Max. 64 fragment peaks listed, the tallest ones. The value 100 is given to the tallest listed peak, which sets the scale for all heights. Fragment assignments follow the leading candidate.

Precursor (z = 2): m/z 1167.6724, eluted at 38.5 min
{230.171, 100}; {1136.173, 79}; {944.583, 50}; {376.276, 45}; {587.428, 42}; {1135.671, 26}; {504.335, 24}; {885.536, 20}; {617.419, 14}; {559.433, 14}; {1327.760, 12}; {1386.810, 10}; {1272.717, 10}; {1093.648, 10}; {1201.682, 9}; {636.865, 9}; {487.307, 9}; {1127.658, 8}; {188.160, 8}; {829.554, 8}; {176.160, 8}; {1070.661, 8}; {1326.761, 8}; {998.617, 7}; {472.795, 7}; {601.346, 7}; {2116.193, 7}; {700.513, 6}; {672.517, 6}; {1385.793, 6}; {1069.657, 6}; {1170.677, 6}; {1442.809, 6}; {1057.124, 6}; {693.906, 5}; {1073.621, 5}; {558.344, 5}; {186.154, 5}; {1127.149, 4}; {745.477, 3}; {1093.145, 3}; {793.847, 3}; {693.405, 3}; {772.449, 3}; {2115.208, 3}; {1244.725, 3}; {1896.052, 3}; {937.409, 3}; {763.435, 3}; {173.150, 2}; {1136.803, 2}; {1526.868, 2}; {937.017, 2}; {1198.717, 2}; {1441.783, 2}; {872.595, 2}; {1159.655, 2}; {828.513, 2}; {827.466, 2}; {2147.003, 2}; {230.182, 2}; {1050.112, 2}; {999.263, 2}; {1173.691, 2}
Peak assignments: y(1)+ +K(tmt) 376.276, y(2)+ +Q 504.335, y(3)+ +L 617.419, y(4)+ +Q 745.477, b(1)+ +(tmt)-K(tmt) 587.428, b(2)+ +I 700.513, b(3)+ +E 829.554, b(4)+ +D 944.583, b(5)+ +E 1073.621, b(6)+ +Q 1201.682, b(7)+ +A 1272.717, b(7)++ 636.865, b(8)+ +L 1385.793, b(8)++ 693.405, y(2)-NH3+ 487.307, y(5)-CH4SO+ 828.513, y(6)-CH4SO+ 885.536, y(7)-CH4SO+ 998.617, y(8)-CH4SO+ 1069.657, y(10)-CH4SO+ 1326.761, y(11)-CH4SO+ 1441.783, a(1)+ 559.433, a(2)+ 672.517, a(6)+ 1173.691, a(7)+ 1244.725, prec-CH4SO++ 1135.671, whole tag 230.171, y(8)-CH4SO+ iso1 1070.661, y(10)-CH4SO+ iso1 1327.760
Top hit: (tmt)-K(tmt)IEDEQALGM(ox)QLQK(tmt) (prob. 99%)
Chemical formula: C93[13C]12H179N22[15N]3O31S
Calculated monoisotopic mass: 2333.3233 Da
Precursor mass error: +3.0 ppm
Bonds covered: 12 of 13
Precursor neutral mass: 2333.330 Da
Termini: one end was not made by the enzyme
Residues whose order the peaks leave open: G9-M10

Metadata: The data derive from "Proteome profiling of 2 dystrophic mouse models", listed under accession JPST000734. The sample is from Mus musculus. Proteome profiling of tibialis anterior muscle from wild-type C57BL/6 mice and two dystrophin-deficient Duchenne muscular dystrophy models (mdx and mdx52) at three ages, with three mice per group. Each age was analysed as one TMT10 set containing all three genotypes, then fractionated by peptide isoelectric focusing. Cleaved with trypsin. The instrument was Q Exactive, and the fragmentation method was HCD.